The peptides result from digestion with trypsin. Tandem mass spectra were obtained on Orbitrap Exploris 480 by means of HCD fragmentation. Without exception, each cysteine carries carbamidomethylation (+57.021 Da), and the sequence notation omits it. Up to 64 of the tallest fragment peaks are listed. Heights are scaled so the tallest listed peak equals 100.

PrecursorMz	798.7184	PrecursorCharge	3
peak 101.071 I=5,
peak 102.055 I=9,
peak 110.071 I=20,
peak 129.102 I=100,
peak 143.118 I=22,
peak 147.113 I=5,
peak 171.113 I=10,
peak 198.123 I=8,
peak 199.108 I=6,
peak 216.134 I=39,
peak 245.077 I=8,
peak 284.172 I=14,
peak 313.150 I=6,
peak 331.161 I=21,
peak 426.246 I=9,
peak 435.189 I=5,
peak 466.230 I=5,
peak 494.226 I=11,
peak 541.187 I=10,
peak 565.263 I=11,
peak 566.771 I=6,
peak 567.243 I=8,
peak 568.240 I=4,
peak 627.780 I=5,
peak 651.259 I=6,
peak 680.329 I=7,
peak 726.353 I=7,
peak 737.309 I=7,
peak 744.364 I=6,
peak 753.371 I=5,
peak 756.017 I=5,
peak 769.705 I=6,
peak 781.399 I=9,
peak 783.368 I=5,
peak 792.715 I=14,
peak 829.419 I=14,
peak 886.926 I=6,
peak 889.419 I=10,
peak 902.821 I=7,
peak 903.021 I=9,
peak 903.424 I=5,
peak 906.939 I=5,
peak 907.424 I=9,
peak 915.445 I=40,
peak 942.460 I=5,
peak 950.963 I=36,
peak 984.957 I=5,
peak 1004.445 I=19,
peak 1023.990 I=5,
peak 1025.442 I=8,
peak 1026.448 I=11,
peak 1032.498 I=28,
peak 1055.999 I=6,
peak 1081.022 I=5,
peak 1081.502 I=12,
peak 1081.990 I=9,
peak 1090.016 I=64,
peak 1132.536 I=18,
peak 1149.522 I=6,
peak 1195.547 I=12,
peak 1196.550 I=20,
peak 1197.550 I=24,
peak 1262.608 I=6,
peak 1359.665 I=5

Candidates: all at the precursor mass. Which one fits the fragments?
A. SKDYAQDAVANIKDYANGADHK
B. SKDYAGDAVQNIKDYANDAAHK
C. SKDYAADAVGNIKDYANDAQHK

(B)
Count the b and y ions that match: 11 for A, 28 for B and 12 for C.

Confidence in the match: 99%
Labelled peaks:
- y1, 147.113
- y2, 284.172
- y4, 426.246
- y7, 726.353
- y8, 889.419
- y9, 1004.445
- y10, 1132.536
- y10++, 566.771
- y12, 1359.665
- y12++, 680.329
- y13++, 744.364
- y15++, 829.419
- y16++, 886.926
- y17++, 915.445
- y18++, 950.963
- y19++, 1032.498
- y20++, 1090.016
- y21+++, 769.705
- b2, 216.134
- b3, 331.161
- b4, 494.226
- b5, 565.263
- b7, 737.309
- b9, 907.424
- b11, 1149.522
- b12, 1262.608
- b14++, 753.371
- b18++, 984.957
- b20++, 1055.999
- y1-H2O, 129.102
- y17-NH3++, 906.939
- y18-NH3++, 942.460
- y19-NH3++, 1023.990
- y20-NH3++, 1081.502
- b2-H2O, 198.123
- b2-NH3, 199.108
- b3-H2O, 313.150
- a4, 466.230
- precursor-H2O+++, 792.715
- AV-CO internal, 143.118
- AV internal, 171.113
- Imm-Q, 101.071
- Imm-H, 110.071